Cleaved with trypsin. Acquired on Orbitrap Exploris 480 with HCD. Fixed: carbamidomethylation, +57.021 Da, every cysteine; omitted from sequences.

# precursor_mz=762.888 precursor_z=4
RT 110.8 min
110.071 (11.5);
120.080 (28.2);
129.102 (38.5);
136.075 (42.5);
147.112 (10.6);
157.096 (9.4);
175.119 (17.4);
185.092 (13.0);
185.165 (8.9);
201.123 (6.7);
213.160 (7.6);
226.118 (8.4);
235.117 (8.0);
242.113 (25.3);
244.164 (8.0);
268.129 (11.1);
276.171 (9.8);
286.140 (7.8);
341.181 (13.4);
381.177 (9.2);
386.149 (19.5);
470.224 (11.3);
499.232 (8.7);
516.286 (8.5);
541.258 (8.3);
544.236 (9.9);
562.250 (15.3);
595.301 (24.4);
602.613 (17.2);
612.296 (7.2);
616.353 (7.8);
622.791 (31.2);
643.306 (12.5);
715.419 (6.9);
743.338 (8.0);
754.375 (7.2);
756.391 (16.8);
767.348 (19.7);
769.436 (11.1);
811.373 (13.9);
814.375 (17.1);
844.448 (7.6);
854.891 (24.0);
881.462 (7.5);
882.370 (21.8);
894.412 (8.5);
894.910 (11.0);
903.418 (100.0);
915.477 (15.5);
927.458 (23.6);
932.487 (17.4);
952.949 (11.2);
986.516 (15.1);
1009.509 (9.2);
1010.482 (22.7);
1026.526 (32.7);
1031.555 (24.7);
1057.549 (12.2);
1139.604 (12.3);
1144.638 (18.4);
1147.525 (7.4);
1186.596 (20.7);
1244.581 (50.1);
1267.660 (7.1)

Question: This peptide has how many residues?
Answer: Its length is 26 residues.

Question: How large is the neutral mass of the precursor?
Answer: Computed: 3047.523 Da. Method: (m/z − 1.00728) × 4.

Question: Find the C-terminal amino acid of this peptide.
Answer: Arginine, R.

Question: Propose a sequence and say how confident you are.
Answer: FKLPPGEYVLVPSTFEPHKDGDFCIR
Estimated probability: 98%

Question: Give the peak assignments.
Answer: immonium H = 110.071; immonium F = 120.080; immonium Y = 136.075; internal-PS-CO = 157.096; y1 = 175.119; internal-PS = 185.092; internal-VL-CO = 185.165; internal-VL = 213.160; internal-PH = 235.117; internal-PST-H2O = 268.129; b2 = 276.171; internal-PST = 286.140; internal-PPGE = 381.177; b9++ = 516.286; y13+++ = 541.258; internal-PPGEY = 544.236; internal-PSTFE = 562.250; y4 = 595.301; y15+++ = 602.613; y10++ = 622.791; internal-PPGEYV = 643.306; y6 = 767.348; y13++ = 811.373; y14++ = 854.891; y7 = 882.370; y15-H2O++ = 894.412; y15-NH3++ = 894.910; y15++ = 903.418; b8 = 932.487; y16++ = 952.949; y8 = 1010.482; b9 = 1031.555; b10 = 1144.638; y9 = 1147.525; y10 = 1244.581

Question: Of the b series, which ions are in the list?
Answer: b2, b8, b9 and b10.

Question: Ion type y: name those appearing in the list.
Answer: y1, y4, y6, y7, y8, y9, y10, y13, y14, y15 and y16.

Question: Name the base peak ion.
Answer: m/z 903.418 is due to y15++, that is, the last 15 residues (PSTFEPHKDGDFCIR), charge 2+.